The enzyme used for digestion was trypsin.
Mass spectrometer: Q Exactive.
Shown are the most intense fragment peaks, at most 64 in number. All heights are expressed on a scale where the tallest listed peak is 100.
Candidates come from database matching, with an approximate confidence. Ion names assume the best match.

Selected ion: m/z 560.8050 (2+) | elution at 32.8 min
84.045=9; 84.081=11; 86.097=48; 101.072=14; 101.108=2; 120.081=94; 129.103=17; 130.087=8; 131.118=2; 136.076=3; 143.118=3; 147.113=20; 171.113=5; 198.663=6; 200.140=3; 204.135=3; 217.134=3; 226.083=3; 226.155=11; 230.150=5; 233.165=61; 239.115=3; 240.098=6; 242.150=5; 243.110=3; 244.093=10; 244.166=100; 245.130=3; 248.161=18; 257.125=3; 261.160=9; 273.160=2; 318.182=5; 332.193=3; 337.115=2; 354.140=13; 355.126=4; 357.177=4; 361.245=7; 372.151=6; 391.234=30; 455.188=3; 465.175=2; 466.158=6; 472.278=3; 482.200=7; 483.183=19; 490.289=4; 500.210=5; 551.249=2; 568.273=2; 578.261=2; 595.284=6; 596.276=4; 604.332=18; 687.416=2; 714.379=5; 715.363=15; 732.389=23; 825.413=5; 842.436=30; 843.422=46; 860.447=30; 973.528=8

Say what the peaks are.
y1+ (147.113) | y2+ (248.161) | y3+ (361.245) | y4+ (490.289) | y5+ (604.332) | y6+ (732.389) | y7+ (860.447) | y8+ (973.528) | b2+ (261.160) | y1-H2O+ (129.103) | y1-NH3+ (130.087) | y2-H2O+ (230.150) | y4-H2O+ (472.278) | y6-H2O+ (714.379) | y6-NH3+ (715.363) | y7-H2O+ (842.436) | y7-NH3+ (843.422) | a2+ (233.165) | int NE-H2O (226.083) | int LQ (242.150) | int QN (243.110) | int NE (244.093) | int QQ (257.125) | int QNE-H2O (354.140) | int NEI (357.177) | int QNE (372.151) | int QQNE (500.210) | Imm-E-H2O (84.045) | Imm-K-NH3 (84.081) | Imm-L/I (86.097) | Imm-Q (101.072) | Imm-K (101.108) | Imm-F (120.081)

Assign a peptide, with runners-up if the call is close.
FLQQNEITK
Confidence: 99%

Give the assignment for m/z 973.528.
The ion observed at m/z 973.528 is y8+. It represents the last 8 residues (LQQNEITK), charge 1+.